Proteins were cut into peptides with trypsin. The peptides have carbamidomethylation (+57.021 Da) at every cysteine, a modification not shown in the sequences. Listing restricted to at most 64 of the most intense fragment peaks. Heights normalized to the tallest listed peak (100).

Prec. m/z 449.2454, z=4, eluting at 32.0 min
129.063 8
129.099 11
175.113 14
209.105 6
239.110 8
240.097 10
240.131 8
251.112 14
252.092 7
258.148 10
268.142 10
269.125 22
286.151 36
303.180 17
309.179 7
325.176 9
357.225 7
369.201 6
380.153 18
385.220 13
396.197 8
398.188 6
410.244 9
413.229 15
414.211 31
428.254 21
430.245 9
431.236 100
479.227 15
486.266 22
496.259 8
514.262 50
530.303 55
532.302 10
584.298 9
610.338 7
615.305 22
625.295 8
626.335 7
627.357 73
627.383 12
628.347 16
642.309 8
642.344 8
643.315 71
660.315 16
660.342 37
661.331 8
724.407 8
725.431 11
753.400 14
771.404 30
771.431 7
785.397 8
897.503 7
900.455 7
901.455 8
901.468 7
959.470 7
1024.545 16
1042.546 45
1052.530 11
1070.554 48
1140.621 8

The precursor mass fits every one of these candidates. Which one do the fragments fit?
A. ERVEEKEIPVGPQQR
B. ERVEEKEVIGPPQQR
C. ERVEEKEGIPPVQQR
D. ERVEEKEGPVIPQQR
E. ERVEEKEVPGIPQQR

The answer is C. b and y ions with a match: 8 for A, 8 for B, 14 for C, 9 for D and 8 for E.

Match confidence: 0.99
Identified fragments: b2-H2O = 268.14, b2-NH3 = 269.13, b2 = 286.15, y2 = 303.18, a3 = 357.23, b3 = 385.22, y3-H2O = 413.23, y3-NH3 = 414.21, int. KEGI = 428.25, y3 = 431.24, b8++ = 479.23, a4 = 486.27, b4-H2O = 496.26, b4 = 514.26, y4 = 530.30, b10++ = 584.30, y5-NH3 = 610.34, b5-H2O = 625.30, y5 = 627.36, b5 = 643.32, y6 = 724.41, b6-H2O = 753.40, b6 = 771.40, b7 = 900.46, b9-H2O = 1052.53, b9 = 1070.55